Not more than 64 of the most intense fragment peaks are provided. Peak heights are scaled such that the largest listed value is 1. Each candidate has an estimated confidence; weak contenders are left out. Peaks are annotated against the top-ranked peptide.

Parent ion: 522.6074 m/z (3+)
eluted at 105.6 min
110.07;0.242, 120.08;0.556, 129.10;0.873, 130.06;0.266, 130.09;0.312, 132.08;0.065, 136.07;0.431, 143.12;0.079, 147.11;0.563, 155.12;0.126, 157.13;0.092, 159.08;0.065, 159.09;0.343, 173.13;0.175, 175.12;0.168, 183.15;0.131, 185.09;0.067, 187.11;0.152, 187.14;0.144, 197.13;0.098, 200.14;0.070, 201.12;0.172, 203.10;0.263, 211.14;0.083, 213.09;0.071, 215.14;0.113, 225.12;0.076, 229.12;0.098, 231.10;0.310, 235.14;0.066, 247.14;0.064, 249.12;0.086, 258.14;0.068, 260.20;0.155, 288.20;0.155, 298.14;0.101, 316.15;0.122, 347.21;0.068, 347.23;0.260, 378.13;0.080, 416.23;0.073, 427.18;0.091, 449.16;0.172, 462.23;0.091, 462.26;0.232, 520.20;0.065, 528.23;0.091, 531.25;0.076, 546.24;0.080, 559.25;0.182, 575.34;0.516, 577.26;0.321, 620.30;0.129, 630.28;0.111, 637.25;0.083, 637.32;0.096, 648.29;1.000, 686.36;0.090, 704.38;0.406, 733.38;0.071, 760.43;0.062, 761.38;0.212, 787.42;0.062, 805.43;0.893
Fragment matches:
ion	m/z
b6	648.29
y7	805.43
y1-H2O	129.10
y1	147.11
Imm-F	120.08
y5	575.34
y6	704.38
b5	577.26
y1-NH3	130.09
internal TE	231.10
internal TE-CO	203.10
y3	347.23
b7	761.38
b5-H2O	559.25
internal SI-CO	173.13
internal SI	201.12
internal AFDD	449.16
y2	260.20
internal IT-CO	187.14
a6	620.30
internal LDS	316.15
internal IT	215.14
b6-H2O	630.28
internal LDS-H2O	298.14
internal IT-H2O	197.13
internal LD	229.12
b4	462.23
y6-H2O	686.36
internal FDD	378.13
a7	733.38
internal TE-H2O	213.09
b2	200.14
b3	347.21
y7-H2O	787.42
ID: KAFDDAITELDSIK
Assignment confidence: 99%
Molecular formula: C69H112N16O25 | Theoretical neutral mass: 1564.7985 Da | Error: +1.2 ppm | Bonds covered: 11 of 13 | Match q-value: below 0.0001 | Order not shown by the fragments: K1-A2, L10-D11

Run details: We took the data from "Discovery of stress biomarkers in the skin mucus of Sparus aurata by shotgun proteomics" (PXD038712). The analysed material came from Sparus aurata. Sample conditions: material: skin mucus; treatment: hypoxia. The sample was digested using trypsin. MS/MS acquired on Q Exactive.